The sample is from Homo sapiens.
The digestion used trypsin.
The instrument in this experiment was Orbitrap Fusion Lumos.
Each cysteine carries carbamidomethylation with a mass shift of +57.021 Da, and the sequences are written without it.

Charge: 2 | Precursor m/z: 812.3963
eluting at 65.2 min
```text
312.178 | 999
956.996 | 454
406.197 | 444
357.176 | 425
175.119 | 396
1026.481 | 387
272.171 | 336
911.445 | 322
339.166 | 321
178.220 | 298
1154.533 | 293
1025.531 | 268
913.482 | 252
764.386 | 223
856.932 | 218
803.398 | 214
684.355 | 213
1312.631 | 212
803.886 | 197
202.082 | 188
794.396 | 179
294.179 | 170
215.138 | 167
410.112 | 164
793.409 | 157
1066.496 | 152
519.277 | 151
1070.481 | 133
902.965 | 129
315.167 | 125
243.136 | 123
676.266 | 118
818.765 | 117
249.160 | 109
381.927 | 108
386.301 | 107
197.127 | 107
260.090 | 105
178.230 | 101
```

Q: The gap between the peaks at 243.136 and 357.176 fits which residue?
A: Measured gap 114.040 versus residue mass 114.043: a match to asparagine (N).

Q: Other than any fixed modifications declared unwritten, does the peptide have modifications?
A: No, none to report.

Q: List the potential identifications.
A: ELNLQDFSHLDHR (99%)

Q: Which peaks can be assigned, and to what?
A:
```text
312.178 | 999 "y2"
956.996 | 454 "unknown"
406.197 | 444 "unknown"
357.176 | 425 "b3"
175.119 | 396 "y1"
1026.481 | 387 "y8"
272.171 | 336 "unknown"
911.445 | 322 "y7"
339.166 | 321 "b3-H2O"
178.220 | 298 "unknown"
1154.533 | 293 "y9"
1025.531 | 268 "unknown"
913.482 | 252 "unknown"
764.386 | 223 "y6"
856.932 | 218 "unknown"
803.398 | 214 "p-H2O²⁺"
684.355 | 213 "unknown"
1312.631 | 212 "b11"
803.886 | 197 "p-NH3²⁺"
202.082 | 188 "unknown"
794.396 | 179 "unknown"
294.179 | 170 "unknown"
215.138 | 167 "a2"
410.112 | 164 "unknown"
793.409 | 157 "unknown"
1066.496 | 152 "b9-H2O"
519.277 | 151 "unknown"
1070.481 | 133 "unknown"
902.965 | 129 "unknown"
315.167 | 125 "unknown"
243.136 | 123 "b2"
676.266 | 118 "unknown"
818.765 | 117 "unknown"
249.160 | 109 "unknown"
381.927 | 108 "unknown"
386.301 | 107 "unknown"
197.127 | 107 "unknown"
260.090 | 105 "unknown"
178.230 | 101 "unknown"
```

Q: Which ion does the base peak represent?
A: The identity of the m/z 312.178 peak is y2: the last 2 residues (HR), charge 1+.